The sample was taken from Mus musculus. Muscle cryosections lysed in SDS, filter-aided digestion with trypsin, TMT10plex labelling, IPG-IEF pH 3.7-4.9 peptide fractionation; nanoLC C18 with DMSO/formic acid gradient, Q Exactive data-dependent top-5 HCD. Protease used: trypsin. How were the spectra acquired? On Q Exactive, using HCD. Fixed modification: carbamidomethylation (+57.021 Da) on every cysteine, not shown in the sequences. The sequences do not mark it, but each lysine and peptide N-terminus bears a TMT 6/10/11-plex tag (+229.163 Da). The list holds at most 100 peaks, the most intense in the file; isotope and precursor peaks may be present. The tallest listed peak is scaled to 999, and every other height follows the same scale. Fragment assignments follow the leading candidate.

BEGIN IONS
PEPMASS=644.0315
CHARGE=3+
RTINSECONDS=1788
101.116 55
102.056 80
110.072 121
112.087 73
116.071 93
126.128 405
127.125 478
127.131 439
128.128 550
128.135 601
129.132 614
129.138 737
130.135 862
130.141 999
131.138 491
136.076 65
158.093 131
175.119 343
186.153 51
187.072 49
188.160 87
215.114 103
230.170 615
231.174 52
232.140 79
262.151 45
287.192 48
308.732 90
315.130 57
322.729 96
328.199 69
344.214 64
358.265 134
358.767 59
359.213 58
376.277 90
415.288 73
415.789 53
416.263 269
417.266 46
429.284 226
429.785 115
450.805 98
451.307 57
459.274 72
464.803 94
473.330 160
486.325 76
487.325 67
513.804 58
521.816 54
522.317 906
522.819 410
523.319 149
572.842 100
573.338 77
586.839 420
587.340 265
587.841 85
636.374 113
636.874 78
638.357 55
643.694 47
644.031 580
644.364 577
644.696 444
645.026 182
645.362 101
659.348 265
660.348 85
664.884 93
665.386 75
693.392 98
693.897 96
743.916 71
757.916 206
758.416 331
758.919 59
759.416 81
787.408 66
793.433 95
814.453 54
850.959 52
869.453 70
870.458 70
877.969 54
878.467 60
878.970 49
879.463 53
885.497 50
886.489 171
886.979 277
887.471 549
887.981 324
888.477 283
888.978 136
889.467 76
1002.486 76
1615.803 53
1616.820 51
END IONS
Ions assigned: 175.119 -> y1 +R; 232.140 -> y2 +G; 416.263 -> y4 +AL; 659.348 -> y7 +GGE; 758.416 -> y8 +V; 1002.486 -> y10 +DE; 287.192 -> b1 +G; 322.729 -> b2^2 +K; 429.284 -> b4^2 +VN; 464.803 -> b5^2 +A; 522.317 -> b6^2 +D; 586.839 -> b7^2 +E; 636.374 -> b8^2 +V; 664.884 -> b9^2 +G; 693.392 -> b10^2 +G; 757.916 -> b11^2 +E; 793.433 -> b12^2 +A; 158.093 -> y1-NH3; 215.114 -> y2-NH3; 328.199 -> y3-NH3; 869.453 -> y9-H2O; 513.804 -> b6-NH3^2; 638.357 -> prec-NH3^3; 644.031 -> prec^3; 187.072 -> int(AD); 315.130 -> int(GGEA); 102.056 -> immonium E; 112.087 -> immonium R-NH3; 230.170 -> intact tag; 126.128 -> reporter ion; 127.125 -> reporter ion; 127.131 -> reporter ion; 128.128 -> reporter ion; 128.135 -> reporter ion; 129.132 -> reporter ion; 129.138 -> reporter ion; 130.135 -> reporter ion; 130.141 -> reporter ion; 131.138 -> reporter ion; 231.174 -> intact tag M+1; 417.266 -> y4 M+1; 429.785 -> b4^2 M+1; 522.819 -> b6^2 M+1; 523.319 -> b6^2 M+2; 587.340 -> b7^2 M+1; 587.841 -> b7^2 M+2; 636.874 -> b8^2 M+1; 644.364 -> prec^3 M+1; 644.696 -> prec^3 M+2; 645.026 -> prec^3 M+3; 660.348 -> y7 M+1; 665.386 -> b9^2 M+1; 693.897 -> b10^2 M+1; 759.416 -> y8 M+1; 870.458 -> y9-H2O M+1
Leading candidate: GKVNADEVGGEALGR
Match confidence: very strong, 99%
Other contenders: none in contention
Monoisotopic mass: 1929.0685 Da; Precursor error: +2.1 ppm; Cleavage: one end was not made by the enzyme